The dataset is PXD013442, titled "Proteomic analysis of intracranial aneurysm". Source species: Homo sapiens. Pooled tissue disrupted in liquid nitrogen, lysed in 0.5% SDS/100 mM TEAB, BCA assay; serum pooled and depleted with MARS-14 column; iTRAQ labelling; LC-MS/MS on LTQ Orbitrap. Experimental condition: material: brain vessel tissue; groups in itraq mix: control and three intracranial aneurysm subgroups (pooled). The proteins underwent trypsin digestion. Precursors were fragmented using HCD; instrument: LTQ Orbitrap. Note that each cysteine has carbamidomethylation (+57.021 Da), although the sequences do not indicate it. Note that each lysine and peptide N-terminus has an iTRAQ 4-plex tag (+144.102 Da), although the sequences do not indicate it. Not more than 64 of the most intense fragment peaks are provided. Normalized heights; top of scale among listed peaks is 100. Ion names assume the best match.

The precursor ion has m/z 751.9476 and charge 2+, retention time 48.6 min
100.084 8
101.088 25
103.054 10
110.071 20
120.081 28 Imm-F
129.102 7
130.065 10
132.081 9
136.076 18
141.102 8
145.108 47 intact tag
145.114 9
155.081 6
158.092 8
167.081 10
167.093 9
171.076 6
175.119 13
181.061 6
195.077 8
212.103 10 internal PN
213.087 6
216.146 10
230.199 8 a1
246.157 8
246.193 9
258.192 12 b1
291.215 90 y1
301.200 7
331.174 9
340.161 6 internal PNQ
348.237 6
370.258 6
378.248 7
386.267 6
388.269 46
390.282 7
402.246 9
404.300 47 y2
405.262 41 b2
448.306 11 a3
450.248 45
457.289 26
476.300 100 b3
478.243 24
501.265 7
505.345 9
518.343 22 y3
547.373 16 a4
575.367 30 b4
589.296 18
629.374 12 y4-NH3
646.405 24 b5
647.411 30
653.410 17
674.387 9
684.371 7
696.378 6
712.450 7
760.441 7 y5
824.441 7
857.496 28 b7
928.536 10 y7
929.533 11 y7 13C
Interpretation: LFAVAPNQNLK (99%)
Modifications: only the fixed ones; Molecular formula: C64[13C]6H115N17[15N]2O17; Explained intensity: 51%; Protein: Collagen alpha-2(VI) chain (COL6A2, P12110); Location: 187-197; Species: Homo sapiens; Measured neutral mass: 1501.881 Da; Order not fixed by the main ion series: none